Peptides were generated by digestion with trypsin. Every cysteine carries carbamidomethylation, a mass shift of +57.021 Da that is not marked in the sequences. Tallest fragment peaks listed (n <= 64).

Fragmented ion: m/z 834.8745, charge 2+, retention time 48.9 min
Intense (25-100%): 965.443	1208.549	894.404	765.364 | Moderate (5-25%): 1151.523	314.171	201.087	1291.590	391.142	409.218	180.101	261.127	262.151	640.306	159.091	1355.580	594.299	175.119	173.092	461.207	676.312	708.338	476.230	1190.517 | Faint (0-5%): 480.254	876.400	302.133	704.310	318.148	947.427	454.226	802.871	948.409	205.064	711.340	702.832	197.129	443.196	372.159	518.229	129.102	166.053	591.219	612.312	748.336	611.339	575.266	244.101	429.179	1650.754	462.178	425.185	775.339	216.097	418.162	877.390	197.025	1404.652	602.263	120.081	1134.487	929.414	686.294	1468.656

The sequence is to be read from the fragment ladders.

Precursor: m/z 834.8745; charge: 2+; neutral mass: 1667.734 Da.

y series, reading in from the C-terminus, initial value water plus a proton (19.018):
y1 175.119: +156.101 = R
y2 262.151: +87.032 = S
y3 409.218: +147.067 = F
y4 480.254: +71.036 = A
y5 594.299: +114.045 = N
y6 708.338: +114.039 = N
y7 765.364: +57.026 = G
y8 894.404: +129.040 = E
y9 965.443: +71.039 = A
y10 1151.523: +186.080 = W
y11 1208.549: +57.026 = G
y12 1355.580: +147.031 = M(+15.99)
y13 1468.656: +113.076 = L/I
Whole peptide (MH+) minus the last y ion: 200.09 = possibly A + E

b ladder as read from the N-terminus, with a proton (1.007) as the base:
b2 201.087: +200.080 = possibly A + E
b3 314.171: +113.084 = L/I
b4 461.207: +147.036 = M(+15.99)
b5 518.229: +57.022 = G
b6 704.310: +186.081 = W
b7 775.339: +71.029 = A

From these steps alone: [gap 200.080]LM(+15.99)GWAEGNNAFSR. L is written for L/I.

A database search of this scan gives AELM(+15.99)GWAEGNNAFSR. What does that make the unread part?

200.080 = AE (calculated 200.080)
Total: 1667.736 Da calculated, 1667.734 Da from the precursor.

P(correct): 0.99
Assignments: 175.119 y1 | 262.151 y2 | 409.218 y3 | 480.254 y4 | 594.299 y5 | 708.338 y6 | 765.364 y7 | 894.404 y8 | 965.443 y9 | 1151.523 y10 | 1208.549 y11 | 1355.580 y12 | 1468.656 y13 | 201.087 b2 | 314.171 b3 | 461.207 b4 | 518.229 b5 | 704.310 b6 | 775.339 b7 | 748.336 y7-NH3 | 876.400 y8-H2O | 947.427 y9-H2O | 948.409 y9-NH3 | 1134.487 y10-NH3 | 443.196 b4-H2O | 454.226 b5-CH4SO | 640.306 b6-CH4SO | 686.294 b6-H2O | 711.340 b7-CH4SO | 173.092 a2 | 676.312 a6 | 802.871 precursor-CH4SO++ | 205.064 int(M(+15.99)G) | 261.127 int(LM(+15.99)) | 318.148 int(LM(+15.99)G) | 391.142 int(M(+15.99)GW) | 462.178 int(M(+15.99)GWA) | 120.081 imm. F | 159.091 imm. W